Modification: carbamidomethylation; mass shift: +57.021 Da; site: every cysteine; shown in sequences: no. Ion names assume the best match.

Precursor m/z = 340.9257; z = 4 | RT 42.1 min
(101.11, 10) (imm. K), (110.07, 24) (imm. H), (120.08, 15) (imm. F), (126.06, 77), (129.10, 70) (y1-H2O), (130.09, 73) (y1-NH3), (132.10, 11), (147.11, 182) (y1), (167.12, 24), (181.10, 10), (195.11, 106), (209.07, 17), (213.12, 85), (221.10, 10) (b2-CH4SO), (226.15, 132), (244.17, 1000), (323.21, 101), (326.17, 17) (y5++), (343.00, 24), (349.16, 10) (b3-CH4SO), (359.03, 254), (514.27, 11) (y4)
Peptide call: M(ox)HQIALHGYFK 90%
Molecular formula: C63H93N17O15S
Calculated mass: 1359.6758 Da
Error: -1.5 ppm
Bond coverage: 3 of 10
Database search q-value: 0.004
Neutral mass: 1359.674 Da
Stretches of unproven order: M1-L6, G8-F10

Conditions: Enzyme: trypsin. Instrument = Q Exactive HF; fragmentation = HCD.